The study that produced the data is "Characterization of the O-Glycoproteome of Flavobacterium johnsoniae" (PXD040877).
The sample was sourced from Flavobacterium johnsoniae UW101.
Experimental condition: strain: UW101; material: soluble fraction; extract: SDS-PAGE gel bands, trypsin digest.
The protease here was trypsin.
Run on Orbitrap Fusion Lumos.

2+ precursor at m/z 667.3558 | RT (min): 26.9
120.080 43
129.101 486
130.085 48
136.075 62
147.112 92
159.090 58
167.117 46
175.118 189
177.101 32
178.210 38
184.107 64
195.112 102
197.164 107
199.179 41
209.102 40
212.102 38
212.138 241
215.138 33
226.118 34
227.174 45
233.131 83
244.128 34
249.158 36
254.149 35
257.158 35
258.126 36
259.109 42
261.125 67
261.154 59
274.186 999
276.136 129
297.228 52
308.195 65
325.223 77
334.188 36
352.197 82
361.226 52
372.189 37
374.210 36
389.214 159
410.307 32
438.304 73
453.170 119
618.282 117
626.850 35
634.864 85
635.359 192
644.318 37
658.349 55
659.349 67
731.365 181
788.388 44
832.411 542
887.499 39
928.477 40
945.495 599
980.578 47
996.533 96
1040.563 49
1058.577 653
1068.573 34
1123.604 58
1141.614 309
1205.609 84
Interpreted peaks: 175.118 [y1], 274.186 [y2], 618.282 [y5], 731.365 [y6], 832.411 [y7], 1058.577 [y9], 1205.609 [y10], 276.136 [b2], 945.495 [b8], 257.158 [y2-17], 1040.563 [y9-18], 1141.614 [y10-64], 212.138 [b2-64], 258.126 [b2-18], 259.109 [b2-17], 325.223 [b3-64], 372.189 [b3-17], 438.304 [b4-64], 928.477 [b8-17], 996.533 [b9-64], 361.226 [a3], 635.359 [p-64^2], 658.349 [p-18^2], 199.179 [IL-28 internal], 215.138 [LT internal], 227.174 [IL internal], 233.131 [M(ox)I-28 internal], 261.125 [M(ox)I internal], 374.210 [M(ox)IL internal]
Best match: KM(ox)ILTLNDDVR (prob. 99%)
Modified residues: oxidation on M2
Chemical formula: C56H100N16O19S
Theoretical neutral mass: 1332.7071 Da
Backbone bonds with an ion: 8 of 10
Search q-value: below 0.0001
Taxon: Flavobacterium johnsoniae
Neutral mass: 1332.697 Da
Order not fixed by the main ion series: N7-D8